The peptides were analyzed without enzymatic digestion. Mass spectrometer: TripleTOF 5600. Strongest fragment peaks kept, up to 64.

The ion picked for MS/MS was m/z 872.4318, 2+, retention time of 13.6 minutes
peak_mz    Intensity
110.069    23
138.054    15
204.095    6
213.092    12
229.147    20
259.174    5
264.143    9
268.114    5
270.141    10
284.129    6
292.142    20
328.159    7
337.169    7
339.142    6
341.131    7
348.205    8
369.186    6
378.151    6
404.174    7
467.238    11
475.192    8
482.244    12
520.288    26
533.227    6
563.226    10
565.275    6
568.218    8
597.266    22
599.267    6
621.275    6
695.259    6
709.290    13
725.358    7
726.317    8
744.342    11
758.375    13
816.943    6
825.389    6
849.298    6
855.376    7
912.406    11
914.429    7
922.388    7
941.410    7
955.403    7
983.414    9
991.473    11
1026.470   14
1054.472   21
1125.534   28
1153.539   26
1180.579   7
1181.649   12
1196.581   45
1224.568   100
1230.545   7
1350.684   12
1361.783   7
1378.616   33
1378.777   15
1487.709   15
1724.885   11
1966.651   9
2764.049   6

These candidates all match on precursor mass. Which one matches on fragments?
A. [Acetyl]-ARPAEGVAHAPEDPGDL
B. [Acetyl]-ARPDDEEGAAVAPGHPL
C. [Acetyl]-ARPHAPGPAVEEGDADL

B

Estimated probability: 99%
Fragment assignments: imm H = 110.069; int(PD) = 213.092; y2 = 229.147; int(PGH) = 292.142; y3-H2O = 348.205; b4 = 482.244; y5 = 520.288; y12-H2O++ = 565.275; b5 = 597.266; b6-NH3 = 709.290; b6 = 726.317; b15++ = 758.375; b7 = 855.376; b8 = 912.406; b9 = 983.414; a10 = 1026.470; b10 = 1054.472; a11 = 1125.534; b11 = 1153.539; a12 = 1196.581; b12 = 1224.568; b14 = 1378.616